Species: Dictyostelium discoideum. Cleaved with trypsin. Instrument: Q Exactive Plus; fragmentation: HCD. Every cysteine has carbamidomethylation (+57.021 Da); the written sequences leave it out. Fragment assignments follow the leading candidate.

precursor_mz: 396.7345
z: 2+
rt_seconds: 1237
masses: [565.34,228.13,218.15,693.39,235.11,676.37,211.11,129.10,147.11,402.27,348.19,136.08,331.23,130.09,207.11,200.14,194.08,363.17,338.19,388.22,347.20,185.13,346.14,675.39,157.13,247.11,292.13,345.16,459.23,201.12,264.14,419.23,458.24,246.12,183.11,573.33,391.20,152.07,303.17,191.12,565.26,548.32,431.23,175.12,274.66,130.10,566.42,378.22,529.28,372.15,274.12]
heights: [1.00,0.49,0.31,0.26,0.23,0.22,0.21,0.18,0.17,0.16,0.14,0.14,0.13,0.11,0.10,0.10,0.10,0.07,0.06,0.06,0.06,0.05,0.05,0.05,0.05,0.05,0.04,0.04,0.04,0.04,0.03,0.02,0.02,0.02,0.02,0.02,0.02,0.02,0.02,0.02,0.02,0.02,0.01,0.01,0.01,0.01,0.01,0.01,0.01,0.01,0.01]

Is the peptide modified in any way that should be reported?
None to report.

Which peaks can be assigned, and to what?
{"y1 +K": 147.11, "y2 +A": 218.15, "y3 +L": 331.23, "y4 +A": 402.27, "y5 +Y": 565.34, "y6 +Q": 693.39, "y6 2+": 347.20, "b2 +VQ": 228.13, "b3 +Y": 391.20, "y1-H2O": 129.10, "y1-NH3": 130.09, "y2-NH3": 201.12, "y6-NH3": 676.37, "b2-NH3": 211.11, "a2": 200.14, "precursor-NH3 2+": 388.22, "int. AL-CO": 157.13, "int. AL": 185.13, "int. YA-CO": 207.11, "int. YA": 235.11, "int. QY-CO": 264.14, "int. QY": 292.13, "int. YAL": 348.19, "int. QYA": 363.17, "int. YALA": 419.23, "immonium Y": 136.08}

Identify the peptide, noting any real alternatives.
VQYALAK
Confidence in the match: 99%
Close rivals: n/a

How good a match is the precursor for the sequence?
We calculate m/z 396.7343, so the error is +0.4 ppm.